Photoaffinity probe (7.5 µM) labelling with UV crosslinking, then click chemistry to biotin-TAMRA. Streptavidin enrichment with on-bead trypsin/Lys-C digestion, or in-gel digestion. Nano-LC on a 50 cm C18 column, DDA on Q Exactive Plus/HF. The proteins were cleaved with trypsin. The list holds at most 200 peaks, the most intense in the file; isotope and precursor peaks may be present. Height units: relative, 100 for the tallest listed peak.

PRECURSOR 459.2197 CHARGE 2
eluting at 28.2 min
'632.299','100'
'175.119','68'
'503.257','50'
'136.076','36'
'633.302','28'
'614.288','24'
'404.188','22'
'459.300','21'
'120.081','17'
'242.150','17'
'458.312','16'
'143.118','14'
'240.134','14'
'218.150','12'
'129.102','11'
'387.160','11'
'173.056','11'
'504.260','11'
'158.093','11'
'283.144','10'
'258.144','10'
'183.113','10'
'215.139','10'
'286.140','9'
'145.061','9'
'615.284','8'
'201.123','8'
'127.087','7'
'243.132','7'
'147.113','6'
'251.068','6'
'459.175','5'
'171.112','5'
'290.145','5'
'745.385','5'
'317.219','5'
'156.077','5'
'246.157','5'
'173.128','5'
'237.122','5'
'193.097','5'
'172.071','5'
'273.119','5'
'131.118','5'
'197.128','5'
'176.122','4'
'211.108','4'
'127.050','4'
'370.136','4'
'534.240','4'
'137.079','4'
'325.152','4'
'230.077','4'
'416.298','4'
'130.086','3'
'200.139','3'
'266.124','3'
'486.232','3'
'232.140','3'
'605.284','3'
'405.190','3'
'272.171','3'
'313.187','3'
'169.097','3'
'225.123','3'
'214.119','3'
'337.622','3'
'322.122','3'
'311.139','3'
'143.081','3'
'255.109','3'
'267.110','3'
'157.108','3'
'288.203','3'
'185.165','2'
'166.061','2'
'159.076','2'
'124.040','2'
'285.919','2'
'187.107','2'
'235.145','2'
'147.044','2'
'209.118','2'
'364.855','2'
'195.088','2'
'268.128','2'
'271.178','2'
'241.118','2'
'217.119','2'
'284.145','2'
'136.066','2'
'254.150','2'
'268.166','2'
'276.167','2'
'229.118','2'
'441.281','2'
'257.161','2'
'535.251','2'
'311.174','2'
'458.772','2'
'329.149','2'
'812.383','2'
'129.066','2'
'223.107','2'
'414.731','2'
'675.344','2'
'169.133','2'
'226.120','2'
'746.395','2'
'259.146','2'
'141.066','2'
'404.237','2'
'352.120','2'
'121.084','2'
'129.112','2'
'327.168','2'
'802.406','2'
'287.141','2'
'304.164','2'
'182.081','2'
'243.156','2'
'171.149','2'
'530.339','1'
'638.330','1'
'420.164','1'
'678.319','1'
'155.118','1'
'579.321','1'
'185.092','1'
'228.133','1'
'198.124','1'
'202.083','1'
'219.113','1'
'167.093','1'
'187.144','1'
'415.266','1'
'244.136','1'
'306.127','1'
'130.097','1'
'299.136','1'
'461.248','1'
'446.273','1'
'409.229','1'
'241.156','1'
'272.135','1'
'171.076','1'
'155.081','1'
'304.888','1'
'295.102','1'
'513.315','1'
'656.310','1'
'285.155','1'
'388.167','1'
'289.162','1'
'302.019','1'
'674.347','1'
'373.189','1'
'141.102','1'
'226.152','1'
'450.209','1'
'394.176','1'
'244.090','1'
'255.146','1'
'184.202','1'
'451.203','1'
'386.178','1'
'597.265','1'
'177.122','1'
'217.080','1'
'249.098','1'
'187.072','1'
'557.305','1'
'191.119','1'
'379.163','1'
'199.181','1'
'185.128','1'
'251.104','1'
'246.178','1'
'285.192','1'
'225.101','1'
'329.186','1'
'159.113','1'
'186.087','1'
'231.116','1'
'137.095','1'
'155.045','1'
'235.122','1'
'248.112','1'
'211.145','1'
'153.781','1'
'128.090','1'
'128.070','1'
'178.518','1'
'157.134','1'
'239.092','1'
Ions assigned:
y1 +R	175.119
y2 +D	290.145
y3 +N	404.188
y4 +V	503.257
y5 +E	632.299
y6 +I	745.385
y7 +G	802.406
b2 +DG	173.056
b3 +I	286.140
y1-H2O	157.108
y1-NH3	158.093
y2-H2O	272.135
y2-NH3	273.119
y3-H2O	386.178
y3-NH3	387.160
y4-NH3	486.232
y5-H2O	614.288
b2-H2O	155.045
b3-H2O	268.128
a2	145.061
a3	258.144
internal-GI-CO	143.118
internal-GI	171.112
internal-EV-CO	201.123
internal-ND-CO	202.083
internal-EV-H2O	211.108
internal-VN	214.119
internal-IE-CO	215.139
internal-IE-H2O	225.123
internal-EV	229.118
internal-ND	230.077
internal-IE	243.132
y1+i	176.122
internal-IE+i	244.136
a3+i	259.146
b3+i	287.141
y3-NH3+i	388.167
y3+i	405.190
y4+i	504.260
y5+i	633.302
y6+i	746.395
Candidate: DGIEVNDR (0.99)
Chemical formula: C36H60N12O16
Monoisotopic mass: 916.4250 Da
Error: -0.2 ppm
Bonds covered: 7 of 7
From protein: RNA-splicing ligase RtcB homolog (PTSG_06172, F2UC58)
Residues: 298-305
Taxon: Salpingoeca rosetta
Residues the ladder does not order: none